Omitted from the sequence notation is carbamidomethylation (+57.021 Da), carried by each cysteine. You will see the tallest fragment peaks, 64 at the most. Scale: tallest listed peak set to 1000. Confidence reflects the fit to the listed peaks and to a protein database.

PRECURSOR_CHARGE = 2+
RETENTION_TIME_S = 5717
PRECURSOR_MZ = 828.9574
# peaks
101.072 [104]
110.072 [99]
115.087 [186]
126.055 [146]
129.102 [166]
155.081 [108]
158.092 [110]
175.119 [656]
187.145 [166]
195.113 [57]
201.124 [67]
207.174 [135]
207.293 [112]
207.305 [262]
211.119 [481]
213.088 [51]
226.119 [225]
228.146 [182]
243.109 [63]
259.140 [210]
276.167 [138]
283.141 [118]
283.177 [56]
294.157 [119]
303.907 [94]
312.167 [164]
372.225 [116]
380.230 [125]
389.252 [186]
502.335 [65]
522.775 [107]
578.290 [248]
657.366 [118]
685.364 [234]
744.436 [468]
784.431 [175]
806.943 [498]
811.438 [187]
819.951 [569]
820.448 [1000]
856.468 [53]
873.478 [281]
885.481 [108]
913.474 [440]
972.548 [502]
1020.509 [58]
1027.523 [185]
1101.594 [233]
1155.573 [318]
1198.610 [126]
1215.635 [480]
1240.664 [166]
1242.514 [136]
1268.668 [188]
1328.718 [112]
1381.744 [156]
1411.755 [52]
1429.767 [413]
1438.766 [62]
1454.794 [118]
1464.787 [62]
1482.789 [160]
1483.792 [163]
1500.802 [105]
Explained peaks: 175.119 -> y1 +R, 276.167 -> y2 +T, 389.252 -> y3 +L, 502.335 -> y4 +I, 744.436 -> y6 +NQ, 873.478 -> y7 +E, 972.548 -> y8 +V, 1101.594 -> y9 +E, 1215.635 -> y10 +N, 1328.718 -> y11 +I, 1429.767 -> y12 +T, 228.146 -> b2 +AR, 685.364 -> b6, 784.431 -> b7 +V, 913.474 -> b8 +E, 1027.523 -> b9 +N, 1155.573 -> b10 +Q, 578.290 -> b10++, 1268.668 -> b11 +I, 1381.744 -> b12 +L, 1482.789 -> b13 +T, 158.092 -> y1-NH3, 259.140 -> y2-NH3, 372.225 -> y3-NH3, 1198.610 -> y10-NH3, 1411.755 -> y12-H2O, 211.119 -> b2-NH3, 312.167 -> b3-NH3, 1464.787 -> b13-H2O, 657.366 -> a6, 885.481 -> a8, 1240.664 -> a11, 1454.794 -> a13, 819.951 -> p-H2O++, 820.448 -> p-NH3++, 243.109 -> NQ internal, 101.072 -> immonium Q, 1483.792 -> b13 iso1
Ranking:
1) ARTINEVENQILTR	0.99
Molecular formula: C69H121N23O24; Error: +2.9 ppm; Order not shown by the fragments: A1-R2

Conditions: Sample: Homo sapiens. The sample: material: stimulated saliva; extract: LysC and trypsin digest; method: nano-LC C18 reversed phase, Q Exactive HF, top12 DDA HCD. Peptide fragmentation: HCD.